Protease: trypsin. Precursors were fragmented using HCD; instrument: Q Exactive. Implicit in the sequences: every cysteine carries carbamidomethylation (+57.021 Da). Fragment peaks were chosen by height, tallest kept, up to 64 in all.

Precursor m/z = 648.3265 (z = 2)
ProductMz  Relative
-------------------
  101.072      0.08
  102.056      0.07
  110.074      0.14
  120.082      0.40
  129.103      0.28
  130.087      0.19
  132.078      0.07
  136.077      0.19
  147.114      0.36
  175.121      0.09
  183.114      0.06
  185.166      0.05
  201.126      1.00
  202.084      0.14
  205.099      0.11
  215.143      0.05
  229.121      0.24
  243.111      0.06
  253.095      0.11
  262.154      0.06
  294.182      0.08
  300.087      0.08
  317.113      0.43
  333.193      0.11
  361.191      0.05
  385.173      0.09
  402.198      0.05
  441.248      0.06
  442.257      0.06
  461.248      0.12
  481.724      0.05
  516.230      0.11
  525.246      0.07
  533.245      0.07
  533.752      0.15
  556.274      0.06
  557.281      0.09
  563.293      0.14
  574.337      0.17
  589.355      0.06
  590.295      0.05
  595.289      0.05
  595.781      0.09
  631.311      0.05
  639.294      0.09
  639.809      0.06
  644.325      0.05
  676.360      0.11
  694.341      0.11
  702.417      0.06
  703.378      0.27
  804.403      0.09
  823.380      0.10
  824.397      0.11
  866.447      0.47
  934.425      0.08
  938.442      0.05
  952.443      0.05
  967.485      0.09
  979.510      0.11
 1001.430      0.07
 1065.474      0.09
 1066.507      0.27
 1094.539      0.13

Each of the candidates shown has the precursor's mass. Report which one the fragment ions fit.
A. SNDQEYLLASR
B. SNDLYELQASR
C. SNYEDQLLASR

B fits best. Compare the matched b and y ions: 7 for A, 10 for B and 5 for C.

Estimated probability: 99%
Peak annotations:
175.121 y1
262.154 y2
333.193 y3
461.248 y4
574.337 y5
703.378 y6
866.447 y7
1094.539 y9
202.084 b2
317.113 b3
300.087 b3-17
639.809 prec-17^2+
101.072 imm(Q)
102.056 imm(E)
136.077 imm(Y)